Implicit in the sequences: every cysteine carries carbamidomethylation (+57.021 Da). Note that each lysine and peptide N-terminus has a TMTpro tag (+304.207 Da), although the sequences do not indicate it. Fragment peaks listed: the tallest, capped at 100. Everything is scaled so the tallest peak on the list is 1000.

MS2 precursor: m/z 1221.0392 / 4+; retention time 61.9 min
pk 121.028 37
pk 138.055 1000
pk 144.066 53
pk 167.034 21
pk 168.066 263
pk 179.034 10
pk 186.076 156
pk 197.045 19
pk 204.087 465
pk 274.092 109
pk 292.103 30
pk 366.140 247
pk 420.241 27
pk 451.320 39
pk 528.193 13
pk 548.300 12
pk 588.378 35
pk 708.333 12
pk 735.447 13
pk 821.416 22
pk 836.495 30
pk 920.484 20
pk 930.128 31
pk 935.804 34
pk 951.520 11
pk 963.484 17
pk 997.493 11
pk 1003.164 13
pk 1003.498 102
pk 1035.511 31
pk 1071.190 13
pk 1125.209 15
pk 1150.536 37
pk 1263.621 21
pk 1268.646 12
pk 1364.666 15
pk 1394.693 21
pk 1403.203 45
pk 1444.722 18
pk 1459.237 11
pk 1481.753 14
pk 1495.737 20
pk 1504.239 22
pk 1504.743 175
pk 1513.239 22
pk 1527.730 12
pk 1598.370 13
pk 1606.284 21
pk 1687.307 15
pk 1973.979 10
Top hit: DQCIVDDITYNVN[Glycan:HexNAc4Hex6NeuAc1]DTFHK
Estimated confidence: strong
Modified residues: an N-glycan of composition HexNAc4Hex6NeuAc1 on N13 | Chemical formula: C189[13C]14H320N32[15N]4O98S | Calculated monoisotopic mass: 4880.1235 Da | Mass error: +0.9 ppm | Explained intensity: 91% | Bonds covered: 15 of 17 | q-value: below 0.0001 | Protein: Fibronectin (FN1, P02751) | Protein positions: 516-533 | Organism: Homo sapiens | Precursor neutral mass: 4880.128 Da | Order not fixed by the main ion series: N11-N13
Ion assignments:
- HexNAc fragment, 138.055
- HexNAc fragment, 144.066
- HexNAc-2H2O, 168.066
- HexNAc-H2O, 186.076
- HexNAc, 204.087
- NeuAc-H2O, 274.092
- NeuAc, 292.103
- HexHexNAc, 366.140
- b1, 420.241
- y1, 451.320
- Hex2HexNAc, 528.193
- b2, 548.300
- y2, 588.378
- b3, 708.333
- y3, 735.447
- b4, 821.416
- y4, 836.495
- b5, 920.484
- Y0^3+, 935.804
- y5, 951.520
- Y1^3+, 1003.498
- b6, 1035.511
- Y2^3+, 1071.190
- Y3^3+, 1125.209
- b7, 1150.536
- b8, 1263.621
- b9, 1364.666
- Y0^2+, 1403.203
- Y1^2+, 1504.743
- b10, 1527.730
- Y2^2+, 1606.284
- Y3^2+, 1687.307

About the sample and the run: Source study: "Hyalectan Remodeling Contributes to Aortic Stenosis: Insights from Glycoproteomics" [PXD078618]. The sample derives from Homo sapiens. Recorded for this sample: material: aortic valve leaflet; extract: guanidine HCl extract, glycopeptide enriched (HILIC-Z); multiplexed groups: control valve, noncalcified and calcified regions of diseased valve, pooled reference. The sample was digested using trypsin. The fragmentation method was HCD, and the measurements were made on Orbitrap Ascend.